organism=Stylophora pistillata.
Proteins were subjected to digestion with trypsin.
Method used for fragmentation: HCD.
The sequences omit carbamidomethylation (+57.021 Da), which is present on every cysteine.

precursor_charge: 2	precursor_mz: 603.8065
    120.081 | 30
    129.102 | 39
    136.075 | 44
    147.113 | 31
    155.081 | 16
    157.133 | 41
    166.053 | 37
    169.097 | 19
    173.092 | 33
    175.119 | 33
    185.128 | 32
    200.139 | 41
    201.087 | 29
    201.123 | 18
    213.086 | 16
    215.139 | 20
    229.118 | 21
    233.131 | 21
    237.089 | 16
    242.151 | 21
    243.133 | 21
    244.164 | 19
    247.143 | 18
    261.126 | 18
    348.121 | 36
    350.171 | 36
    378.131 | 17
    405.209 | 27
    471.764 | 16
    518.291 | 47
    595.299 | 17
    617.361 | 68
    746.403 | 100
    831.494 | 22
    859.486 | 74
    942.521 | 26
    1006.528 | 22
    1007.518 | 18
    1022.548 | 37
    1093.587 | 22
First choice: AEM(+15.99)LEVLTER 99%
PTMs: oxidation on M3; Monoisotopic mass: 1205.5962 Da; Error: +1.9 ppm; Matched intensity: 40%; From protein: RILP-like protein 1 (Rilpl1, A0A2B4SLZ2); Position in protein: 391-400; Precursor neutral mass: 1205.598 Da
Peak annotations:
    120.081 | 30 = unknown
    129.102 | 39 = unknown
    136.075 | 44 = unknown
    147.113 | 31 = unknown
    155.081 | 16 = unknown
    157.133 | 41 = unknown
    166.053 | 37 = unknown
    169.097 | 19 = unknown
    173.092 | 33 = a2
    175.119 | 33 = y1
    185.128 | 32 = unknown
    200.139 | 41 = unknown
    201.087 | 29 = b2
    201.123 | 18 = unknown
    213.086 | 16 = unknown
    215.139 | 20 = unknown
    229.118 | 21 = unknown
    233.131 | 21 = unknown
    237.089 | 16 = unknown
    242.151 | 21 = unknown
    243.133 | 21 = unknown
    244.164 | 19 = unknown
    247.143 | 18 = unknown
    261.126 | 18 = unknown
    348.121 | 36 = b3
    350.171 | 36 = unknown
    378.131 | 17 = unknown
    405.209 | 27 = y3
    471.764 | 16 = unknown
    518.291 | 47 = y4
    595.299 | 17 = unknown
    617.361 | 68 = y5
    746.403 | 100 = y6
    831.494 | 22 = unknown
    859.486 | 74 = y7
    942.521 | 26 = y8-CH4SO
    1006.528 | 22 = y8
    1007.518 | 18 = unknown
    1022.548 | 37 = unknown
    1093.587 | 22 = unknown